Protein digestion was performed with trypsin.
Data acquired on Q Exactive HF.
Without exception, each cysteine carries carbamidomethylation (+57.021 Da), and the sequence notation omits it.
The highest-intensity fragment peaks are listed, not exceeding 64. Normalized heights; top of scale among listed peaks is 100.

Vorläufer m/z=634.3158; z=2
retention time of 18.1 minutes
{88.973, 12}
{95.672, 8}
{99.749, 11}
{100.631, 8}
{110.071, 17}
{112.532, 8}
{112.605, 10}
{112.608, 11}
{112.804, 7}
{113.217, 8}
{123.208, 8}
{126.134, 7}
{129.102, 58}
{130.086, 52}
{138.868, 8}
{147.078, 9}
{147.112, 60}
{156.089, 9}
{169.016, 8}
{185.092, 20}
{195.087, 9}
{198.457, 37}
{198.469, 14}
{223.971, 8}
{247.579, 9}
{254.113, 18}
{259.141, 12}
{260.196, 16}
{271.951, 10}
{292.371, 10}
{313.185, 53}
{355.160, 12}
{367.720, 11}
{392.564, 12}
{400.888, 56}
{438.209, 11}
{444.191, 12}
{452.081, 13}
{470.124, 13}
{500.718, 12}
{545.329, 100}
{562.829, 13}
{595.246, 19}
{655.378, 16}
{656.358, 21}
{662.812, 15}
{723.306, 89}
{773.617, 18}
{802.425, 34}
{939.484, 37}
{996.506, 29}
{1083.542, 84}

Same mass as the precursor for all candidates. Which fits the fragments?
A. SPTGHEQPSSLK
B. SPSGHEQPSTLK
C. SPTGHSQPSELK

B
Count of matched b and y ions: 4 for A, 10 for B and 4 for C.

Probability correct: 0.99
Matched peaks:
- y_1 +K, 147.112
- y_2 +L, 260.196
- y_5 +PST, 545.329
- y_7 +EQ, 802.425
- y_8 +H, 939.484
- y_9 +G, 996.506
- y_10 +S, 1083.542
- b_2 +SP, 185.092
- b_6, 595.246
- b_7 +Q, 723.306
- y_1-H2O, 129.102
- y_1-NH3, 130.086
- y_6-H2O, 655.378
- y_6-NH3, 656.358
- b_3-H2O, 254.113
- internal GH, 195.087
- internal EQP, 355.160
- imm H, 110.071